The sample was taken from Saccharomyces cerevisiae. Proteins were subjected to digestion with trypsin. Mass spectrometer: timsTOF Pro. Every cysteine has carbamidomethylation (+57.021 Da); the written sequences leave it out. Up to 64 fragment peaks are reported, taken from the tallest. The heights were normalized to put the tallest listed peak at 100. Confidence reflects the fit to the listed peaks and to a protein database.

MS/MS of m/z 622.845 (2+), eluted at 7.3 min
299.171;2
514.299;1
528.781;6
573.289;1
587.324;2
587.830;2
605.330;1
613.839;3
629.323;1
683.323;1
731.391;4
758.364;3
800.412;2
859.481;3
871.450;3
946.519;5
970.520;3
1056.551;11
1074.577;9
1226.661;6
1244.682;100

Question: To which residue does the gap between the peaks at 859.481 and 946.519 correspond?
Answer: For a gap of 87.038, the match is serine (S), with residue mass 87.032.

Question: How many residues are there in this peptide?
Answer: 11 amino acid residues.

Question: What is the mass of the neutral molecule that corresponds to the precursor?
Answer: The calculation (m/z − 1.00728) × 2 returns 1243.675 Da.

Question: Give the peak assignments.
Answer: 1244.68 is precursor | 1056.55 is y9-H2O | 1074.58 is y9 | 528.78 is y9-H2O++ | 946.52 is y8 | 731.39 is y6 | 758.36 is b7 | 613.84 is precursor-H2O++ | 871.45 is b8 | 859.48 is y7 | 970.52 is b9 | 299.17 is b3 | 587.83 is y10++ 13C | 587.32 is y10++ | 629.32 is b6 | 514.30 is b5

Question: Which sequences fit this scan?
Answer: AVQSKDELVQK (prob. 99%)

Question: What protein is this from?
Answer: Meiotic sister chromatid recombination protein 1 (MSC1, Q03104), residues 187 to 197.

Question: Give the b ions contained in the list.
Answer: b3, b5, b6, b7, b8 and b9.

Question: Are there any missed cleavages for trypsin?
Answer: 1 (after K5).